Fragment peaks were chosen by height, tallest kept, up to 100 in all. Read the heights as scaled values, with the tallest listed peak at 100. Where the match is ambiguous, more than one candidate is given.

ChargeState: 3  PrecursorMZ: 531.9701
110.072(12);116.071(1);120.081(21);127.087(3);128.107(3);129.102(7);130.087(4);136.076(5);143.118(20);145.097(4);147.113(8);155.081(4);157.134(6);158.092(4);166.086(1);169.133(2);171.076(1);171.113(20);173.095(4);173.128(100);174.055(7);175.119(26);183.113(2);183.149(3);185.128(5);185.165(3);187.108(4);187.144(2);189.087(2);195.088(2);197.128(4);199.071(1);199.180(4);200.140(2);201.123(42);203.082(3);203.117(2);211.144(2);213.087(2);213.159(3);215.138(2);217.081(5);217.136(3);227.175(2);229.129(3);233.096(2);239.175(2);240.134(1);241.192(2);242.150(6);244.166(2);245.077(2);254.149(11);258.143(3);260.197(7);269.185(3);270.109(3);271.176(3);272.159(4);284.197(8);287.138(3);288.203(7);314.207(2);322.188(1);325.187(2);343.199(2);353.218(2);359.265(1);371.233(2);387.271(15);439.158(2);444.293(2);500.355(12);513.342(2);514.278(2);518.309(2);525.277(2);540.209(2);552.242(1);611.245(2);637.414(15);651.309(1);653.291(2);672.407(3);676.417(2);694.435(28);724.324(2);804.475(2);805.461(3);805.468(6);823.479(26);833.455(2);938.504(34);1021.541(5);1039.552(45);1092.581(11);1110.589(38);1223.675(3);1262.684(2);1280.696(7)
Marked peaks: y1 +R (175.119); y2 +I (288.203); y3 +V (387.271); y4 +I (500.355); y5 +H (637.414); y6 +G (694.435); y7 +E (823.479); y8 +D (938.504); y9 +T (1039.552); y10 +A (1110.589); y11 +L (1223.675); y12 +G (1280.696); b2 +SL (201.123); b3 +L (314.207); b4 +G (371.233); y1-NH3 (158.092); y2-NH3 (271.176); y7-H2O (805.468); y9-H2O (1021.541); y10-H2O (1092.581); y12-H2O (1262.684); b2-H2O (183.113); b4-H2O (353.218); a2 (173.128); int LG-CO (143.118); int LA-CO (157.134); int LG (171.113); int LA (185.128); int IV-CO (185.165); int TD-CO (189.087); int GH (195.088); int TD-H2O (199.071); int LL-CO (199.180); int IV (213.159); int TD (217.081); int LL (227.175); int GLA (242.150); int DE (245.077); int LLG (284.197); int GLAT (343.199); int DEGH (439.158); imm(H) (110.072)
Interpretation: SLLGLATDEGHIVIR 99%
Modified residues: none; Monoisotopic mass: 1592.8886 Da; Bonds covered: 13 of 14; Observed mass: 1592.888 Da

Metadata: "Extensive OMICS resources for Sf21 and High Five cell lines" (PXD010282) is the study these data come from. The study covers Spodoptera frugiperda and Trichoplusia ni. The digest was prepared with trypsin. Fragments with a clear isotope pattern were recalculated as singly charged ions.